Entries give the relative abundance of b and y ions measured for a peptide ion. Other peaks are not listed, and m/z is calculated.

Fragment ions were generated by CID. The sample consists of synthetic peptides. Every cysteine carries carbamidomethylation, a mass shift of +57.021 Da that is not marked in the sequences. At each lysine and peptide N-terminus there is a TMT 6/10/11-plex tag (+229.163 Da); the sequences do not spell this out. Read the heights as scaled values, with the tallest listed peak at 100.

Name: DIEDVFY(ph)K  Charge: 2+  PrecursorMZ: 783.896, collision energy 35
peak_mz: 345.197, intensity: 22, ion: b1
peak_mz: 376.276, intensity: 37, ion: y1
peak_mz: 433.225, intensity: 2, ion: y4(2+)
peak_mz: 458.281, intensity: 13, ion: b2
peak_mz: 490.738, intensity: 4, ion: y5(2+)
peak_mz: 555.260, intensity: 2, ion: y6(2+)
peak_mz: 587.324, intensity: 19, ion: b3
peak_mz: 611.802, intensity: 4, ion: y7(2+)
peak_mz: 619.305, intensity: 15, ion: y2
peak_mz: 702.351, intensity: 70, ion: b4
peak_mz: 766.374, intensity: 100, ion: y3
peak_mz: 801.419, intensity: 20, ion: b5
peak_mz: 865.442, intensity: 47, ion: y4
peak_mz: 948.488, intensity: 8, ion: b6
peak_mz: 980.469, intensity: 20, ion: y5
peak_mz: 1109.512, intensity: 8, ion: y6
peak_mz: 1191.517, intensity: 16, ion: b7
peak_mz: 1222.596, intensity: 11, ion: y7

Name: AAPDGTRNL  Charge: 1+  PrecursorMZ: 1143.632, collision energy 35
peak_mz: 372.244, intensity: 1, ion: b2
peak_mz: 560.315, intensity: 100, ion: y5
peak_mz: 584.324, intensity: 11, ion: b4
peak_mz: 675.342, intensity: 2, ion: y6
peak_mz: 742.393, intensity: 1, ion: b6
peak_mz: 772.395, intensity: 9, ion: y7
peak_mz: 843.432, intensity: 2, ion: y8
peak_mz: 898.494, intensity: 8, ion: b7
peak_mz: 1012.537, intensity: 10, ion: b8

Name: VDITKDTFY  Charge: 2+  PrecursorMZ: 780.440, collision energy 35
peak_mz: 329.239, intensity: 5, ion: b1
peak_mz: 444.266, intensity: 26, ion: b2
peak_mz: 508.331, intensity: 5, ion: b5(2+)
peak_mz: 557.350, intensity: 5, ion: b3
peak_mz: 565.845, intensity: 100, ion: b6(2+)
peak_mz: 616.369, intensity: 12, ion: b7(2+)
peak_mz: 658.397, intensity: 3, ion: b4
peak_mz: 689.903, intensity: 31, ion: b8(2+)
peak_mz: 902.482, intensity: 4, ion: y5
peak_mz: 1003.530, intensity: 9, ion: y6
peak_mz: 1116.614, intensity: 20, ion: y7
peak_mz: 1231.641, intensity: 12, ion: y8

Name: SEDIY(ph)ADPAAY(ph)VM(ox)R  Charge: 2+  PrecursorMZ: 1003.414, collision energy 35
peak_mz: 446.245, intensity: 4, ion: b2
peak_mz: 561.272, intensity: 17, ion: b3
peak_mz: 664.252, intensity: 3, ion: y4
peak_mz: 674.356, intensity: 7, ion: b4
peak_mz: 735.290, intensity: 3, ion: y5
peak_mz: 806.327, intensity: 2, ion: y6
peak_mz: 903.379, intensity: 82, ion: y7
peak_mz: 917.385, intensity: 6, ion: b5
peak_mz: 988.423, intensity: 5, ion: b6
peak_mz: 1018.406, intensity: 3, ion: y8
peak_mz: 1089.443, intensity: 3, ion: y9
peak_mz: 1103.450, intensity: 100, ion: b7
peak_mz: 1271.539, intensity: 3, ion: b9
peak_mz: 1332.473, intensity: 4, ion: y10
peak_mz: 1342.577, intensity: 3, ion: b10
peak_mz: 1445.557, intensity: 6, ion: y11
peak_mz: 1560.584, intensity: 2, ion: y12
peak_mz: 1585.606, intensity: 2, ion: b11
peak_mz: 1684.675, intensity: 1, ion: b12
peak_mz: 1831.710, intensity: 1, ion: b13

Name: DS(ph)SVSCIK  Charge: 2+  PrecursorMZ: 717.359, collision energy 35
peak_mz: 345.197, intensity: 56, ion: b1
peak_mz: 368.715, intensity: 9, ion: y4(2+)
peak_mz: 376.276, intensity: 67, ion: y1
peak_mz: 489.360, intensity: 31, ion: y2
peak_mz: 512.195, intensity: 24, ion: b2
peak_mz: 545.264, intensity: 24, ion: y7(2+)
peak_mz: 599.228, intensity: 5, ion: b3
peak_mz: 649.390, intensity: 35, ion: y3
peak_mz: 698.296, intensity: 31, ion: b4
peak_mz: 736.422, intensity: 61, ion: y4
peak_mz: 785.328, intensity: 4, ion: b5
peak_mz: 835.491, intensity: 25, ion: y5
peak_mz: 922.523, intensity: 100, ion: y6
peak_mz: 945.359, intensity: 4, ion: b6
peak_mz: 1058.443, intensity: 22, ion: b7
peak_mz: 1089.521, intensity: 43, ion: y7

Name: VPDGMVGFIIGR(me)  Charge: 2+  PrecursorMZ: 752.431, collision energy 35
peak_mz: 329.239, intensity: 34, ion: b1
peak_mz: 359.240, intensity: 1, ion: y3
peak_mz: 426.291, intensity: 1, ion: b2
peak_mz: 472.324, intensity: 2, ion: y4
peak_mz: 482.276, intensity: 2, ion: y9(2+)
peak_mz: 541.318, intensity: 34, ion: b3
peak_mz: 588.316, intensity: 3, ion: y11(2+)
peak_mz: 598.340, intensity: 2, ion: b4
peak_mz: 619.393, intensity: 2, ion: y5
peak_mz: 676.414, intensity: 6, ion: y6
peak_mz: 729.380, intensity: 9, ion: b5
peak_mz: 775.482, intensity: 4, ion: y7
peak_mz: 828.449, intensity: 3, ion: b6
peak_mz: 885.470, intensity: 5, ion: b7
peak_mz: 906.523, intensity: 1, ion: y8
peak_mz: 963.544, intensity: 54, ion: y9
peak_mz: 1032.539, intensity: 6, ion: b8
peak_mz: 1078.571, intensity: 2, ion: y10
peak_mz: 1145.623, intensity: 5, ion: b9
peak_mz: 1175.624, intensity: 100, ion: y11
peak_mz: 1258.707, intensity: 2, ion: b10
peak_mz: 1315.728, intensity: 4, ion: b11

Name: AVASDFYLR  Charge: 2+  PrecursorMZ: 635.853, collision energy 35
peak_mz: 301.207, intensity: 11, ion: b1
peak_mz: 400.276, intensity: 9, ion: b2
peak_mz: 451.266, intensity: 2, ion: y3
peak_mz: 471.313, intensity: 7, ion: b3
peak_mz: 558.345, intensity: 3, ion: b4
peak_mz: 598.335, intensity: 100, ion: y4
peak_mz: 673.372, intensity: 88, ion: b5
peak_mz: 713.362, intensity: 2, ion: y5
peak_mz: 800.394, intensity: 5, ion: y6
peak_mz: 820.440, intensity: 15, ion: b6
peak_mz: 871.431, intensity: 13, ion: y7
peak_mz: 970.499, intensity: 14, ion: y8
peak_mz: 983.504, intensity: 18, ion: b7
peak_mz: 1096.588, intensity: 13, ion: b8

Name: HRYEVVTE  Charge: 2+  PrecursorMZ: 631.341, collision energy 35
peak_mz: 249.108, intensity: 18, ion: y2
peak_mz: 348.177, intensity: 3, ion: y3
peak_mz: 367.229, intensity: 4, ion: b1
peak_mz: 408.222, intensity: 67, ion: b4(2+)
peak_mz: 457.756, intensity: 70, ion: b5(2+)
peak_mz: 507.290, intensity: 93, ion: b6(2+)
peak_mz: 523.330, intensity: 7, ion: b2
peak_mz: 557.814, intensity: 100, ion: b7(2+)
peak_mz: 686.394, intensity: 3, ion: b3
peak_mz: 815.436, intensity: 10, ion: b4
peak_mz: 895.452, intensity: 8, ion: y7
peak_mz: 914.505, intensity: 19, ion: b5
peak_mz: 1013.573, intensity: 33, ion: b6
peak_mz: 1114.621, intensity: 2, ion: b7

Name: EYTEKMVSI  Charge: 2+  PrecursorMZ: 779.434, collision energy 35
peak_mz: 359.213, intensity: 8, ion: b1
peak_mz: 522.276, intensity: 5, ion: b2
peak_mz: 555.316, intensity: 26, ion: b5(2+)
peak_mz: 620.836, intensity: 76, ion: b6(2+)
peak_mz: 623.324, intensity: 4, ion: b3
peak_mz: 670.370, intensity: 100, ion: b7(2+)
peak_mz: 713.886, intensity: 38, ion: b8(2+)
peak_mz: 752.366, intensity: 11, ion: b4
peak_mz: 806.501, intensity: 10, ion: y5
peak_mz: 935.543, intensity: 4, ion: y6
peak_mz: 1036.591, intensity: 7, ion: y7
peak_mz: 1109.624, intensity: 1, ion: b5
peak_mz: 1199.654, intensity: 11, ion: y8